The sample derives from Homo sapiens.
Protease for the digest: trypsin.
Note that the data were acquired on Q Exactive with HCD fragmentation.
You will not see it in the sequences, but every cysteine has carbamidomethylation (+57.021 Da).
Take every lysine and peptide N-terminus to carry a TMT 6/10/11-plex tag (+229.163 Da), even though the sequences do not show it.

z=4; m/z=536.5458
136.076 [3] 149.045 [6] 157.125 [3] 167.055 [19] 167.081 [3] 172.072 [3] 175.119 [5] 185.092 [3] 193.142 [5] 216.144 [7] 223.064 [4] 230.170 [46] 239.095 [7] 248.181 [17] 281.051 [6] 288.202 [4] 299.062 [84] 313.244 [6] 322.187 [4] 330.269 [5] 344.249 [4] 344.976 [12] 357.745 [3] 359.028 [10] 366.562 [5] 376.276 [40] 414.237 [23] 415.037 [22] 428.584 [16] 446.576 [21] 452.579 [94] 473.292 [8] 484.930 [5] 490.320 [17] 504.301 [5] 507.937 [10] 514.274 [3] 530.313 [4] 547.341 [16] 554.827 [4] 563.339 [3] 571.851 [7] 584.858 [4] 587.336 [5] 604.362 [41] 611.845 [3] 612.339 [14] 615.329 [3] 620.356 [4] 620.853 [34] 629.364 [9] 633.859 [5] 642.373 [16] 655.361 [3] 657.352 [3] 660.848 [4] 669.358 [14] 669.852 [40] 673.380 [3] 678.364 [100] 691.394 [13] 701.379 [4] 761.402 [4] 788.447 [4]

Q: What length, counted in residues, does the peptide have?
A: A total of 16 residues.

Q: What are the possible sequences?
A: RITRPGNTDDPSGGNK - 99%

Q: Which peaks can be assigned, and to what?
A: PS-H2O internal at 167.08; GN internal at 172.07; PS internal at 185.09; whole tag at 230.17; y1+ at 376.28; b9+++ at 414.24; b10+++ at 452.58; y2-NH3+ at 473.29; b11+++ at 484.93; y2+ at 490.32; b7-NH3++ at 504.30; y3-NH3+ at 530.31; y3+ at 547.34; b8-NH3++ at 554.83; b8++ at 563.34; y4-NH3+ at 587.34; y4+ at 604.36; b9-H2O++ at 611.85; b9-NH3++ at 612.34; b9++ at 620.85; b10-H2O++ at 669.36; b10-NH3++ at 669.85; y5-H2O+ at 673.38; b10++ at 678.36; y5+ at 691.39; b12-H2O++ at 761.40; y6+ at 788.45

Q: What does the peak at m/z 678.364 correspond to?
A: The peak at m/z 678.364 belongs to b10++, i.e. the first 10 residues (RITRPGNTDD), charge 2+.

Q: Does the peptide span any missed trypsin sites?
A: It contains 1, located after R1.

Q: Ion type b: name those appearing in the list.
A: b8, b9, b10 and b11.